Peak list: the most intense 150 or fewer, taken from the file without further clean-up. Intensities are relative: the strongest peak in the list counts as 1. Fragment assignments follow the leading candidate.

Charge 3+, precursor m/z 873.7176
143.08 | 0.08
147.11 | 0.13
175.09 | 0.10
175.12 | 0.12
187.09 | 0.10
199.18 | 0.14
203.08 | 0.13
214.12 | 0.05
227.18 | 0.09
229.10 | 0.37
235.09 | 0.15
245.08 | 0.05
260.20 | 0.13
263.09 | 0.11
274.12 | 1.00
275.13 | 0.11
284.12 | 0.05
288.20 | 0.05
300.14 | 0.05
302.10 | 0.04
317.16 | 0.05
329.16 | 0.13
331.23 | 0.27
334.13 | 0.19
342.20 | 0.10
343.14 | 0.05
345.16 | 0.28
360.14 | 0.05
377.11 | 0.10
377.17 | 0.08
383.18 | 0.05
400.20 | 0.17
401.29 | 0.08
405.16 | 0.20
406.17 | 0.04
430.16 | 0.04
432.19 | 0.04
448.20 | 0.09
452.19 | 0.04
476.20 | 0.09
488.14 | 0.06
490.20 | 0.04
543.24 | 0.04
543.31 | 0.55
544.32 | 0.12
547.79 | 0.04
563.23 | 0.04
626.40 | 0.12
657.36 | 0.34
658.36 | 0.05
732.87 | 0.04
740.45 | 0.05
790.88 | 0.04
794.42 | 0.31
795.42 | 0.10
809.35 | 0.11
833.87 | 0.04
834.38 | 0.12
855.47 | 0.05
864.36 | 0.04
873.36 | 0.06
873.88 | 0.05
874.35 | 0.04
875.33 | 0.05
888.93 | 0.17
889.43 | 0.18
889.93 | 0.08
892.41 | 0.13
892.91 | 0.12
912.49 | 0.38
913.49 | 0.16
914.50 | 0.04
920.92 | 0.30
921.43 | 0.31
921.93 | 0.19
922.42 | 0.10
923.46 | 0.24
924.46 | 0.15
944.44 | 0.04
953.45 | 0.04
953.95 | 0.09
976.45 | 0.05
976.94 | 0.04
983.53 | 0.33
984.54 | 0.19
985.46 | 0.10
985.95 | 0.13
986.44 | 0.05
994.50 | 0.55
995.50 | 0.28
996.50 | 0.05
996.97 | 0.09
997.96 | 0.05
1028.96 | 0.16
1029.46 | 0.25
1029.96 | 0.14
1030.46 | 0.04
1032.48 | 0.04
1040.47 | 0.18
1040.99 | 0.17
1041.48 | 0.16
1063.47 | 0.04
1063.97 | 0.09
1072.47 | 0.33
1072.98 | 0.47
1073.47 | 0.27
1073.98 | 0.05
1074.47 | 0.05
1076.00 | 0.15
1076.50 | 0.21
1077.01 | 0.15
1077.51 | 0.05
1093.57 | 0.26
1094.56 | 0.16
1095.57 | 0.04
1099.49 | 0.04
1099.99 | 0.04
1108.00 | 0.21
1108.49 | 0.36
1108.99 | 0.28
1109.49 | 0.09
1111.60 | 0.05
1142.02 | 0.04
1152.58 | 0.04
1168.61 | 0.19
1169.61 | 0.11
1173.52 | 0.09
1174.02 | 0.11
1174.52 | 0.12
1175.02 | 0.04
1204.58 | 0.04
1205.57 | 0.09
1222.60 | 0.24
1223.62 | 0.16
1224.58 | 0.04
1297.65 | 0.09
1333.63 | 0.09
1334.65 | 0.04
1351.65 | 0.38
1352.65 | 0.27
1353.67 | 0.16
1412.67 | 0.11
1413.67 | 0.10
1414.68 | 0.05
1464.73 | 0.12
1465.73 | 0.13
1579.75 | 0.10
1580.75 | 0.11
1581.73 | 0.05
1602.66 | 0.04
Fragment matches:
* 143.08 = b2+
* 147.11 = y1+
* 175.09 = int AM-CO
* 203.08 = int AM
* 235.09 = int MM-CO
* 260.20 = y2+
* 263.09 = int MM
* 274.12 = b3+
* 275.13 = b3+ isotope
* 284.12 = int PDA
* 331.23 = y3+
* 334.13 = int AMM
* 377.11 = int GGM[+15.9949]D
* 377.17 = a4+
* 405.16 = b4+
* 406.17 = b4+ isotope
* 448.20 = a5+
* 452.19 = int AEHN
* 476.20 = b5+
* 543.31 = y5+
* 544.32 = y5+ isotope
* 563.23 = b6+
* 657.36 = y6+
* 658.36 = y6+ isotope
* 732.87 = y13++
* 794.42 = y7+
* 795.42 = y7+ isotope
* 875.33 = b10-H2O+
* 888.93 = y17-CH4SO++
* 889.43 = y17-CH4SO++ isotope
* 889.93 = y17-CH4SO++ 2nd isotope
* 892.41 = y16++
* 892.91 = y16++ isotope
* 920.92 = y17++
* 921.43 = y17++ isotope
* 921.93 = y17++ 2nd isotope
* 923.46 = y8+
* 924.46 = y8+ isotope
* 953.45 = y18-CH4SO++
* 953.95 = y18-CH4SO++ isotope
* 976.45 = y18-H2O++
* 976.94 = y18-NH3++
* 985.46 = y18++
* 985.95 = y18++ isotope
* 994.50 = y9+
* 995.50 = y9+ isotope
* 996.50 = y9+ 2nd isotope
* 1028.96 = y19++
* 1029.46 = y19++ isotope
* 1029.96 = y19++ 2nd isotope
* 1030.46 = y19++ 3rd isotope
* 1040.47 = y20-CH4SO++
* 1063.47 = y20-H2O++
* 1063.97 = y20-NH3++
* 1072.47 = y20++
* 1072.98 = y20++ isotope
* 1076.00 = y21-CH4SO++
* 1076.50 = y21-CH4SO++ isotope
* 1077.01 = y21-CH4SO++ 2nd isotope
* 1077.51 = y21-CH4SO++ 3rd isotope
* 1093.57 = y10+
* 1108.00 = y21++
* 1108.49 = y21++ isotope
* 1108.99 = y21++ 2nd isotope
* 1109.49 = y21++ 3rd isotope
* 1173.52 = y22++
* 1174.02 = y22++ isotope
* 1174.52 = y22++ 2nd isotope
* 1175.02 = y22++ 3rd isotope
* 1204.58 = y11-H2O+
* 1205.57 = y11-NH3+
* 1222.60 = y11+
* 1333.63 = y12-H2O+
* 1334.65 = y12-H2O+ isotope
* 1351.65 = y12+
* 1352.65 = y12+ isotope
* 1464.73 = y13+
* 1465.73 = y13+ isotope
* 1579.75 = y14+
* 1580.75 = y14+ isotope
Best match: AAMMASSEGGM[+15.9949]DIEEVAEHNPDAIK (0.99)
Modifications: oxidation on M11 | Formula: C106H171N29O42S3 | Monoisotopic mass: 2618.1299 Da | Explained intensity: 67% | Backbone bonds with an ion: 21 of 24 | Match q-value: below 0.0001 | Protein match: Succinate--CoA ligase [ADP-forming] subunit beta (sucC, Q6MGW1) | Position in protein: 121-145 | Taxon: Bdellovibrio bacteriovorus | Neutral mass: 2618.131 Da

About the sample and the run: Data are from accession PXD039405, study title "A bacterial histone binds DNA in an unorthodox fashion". Experimental condition: organism: Bdellovibrio bacteriovorus; material: cells; extract: whole cell extract; method: Q Exactive, HCD, 120 min gradient. Proteolytic enzyme: trypsin. These are HCD spectra.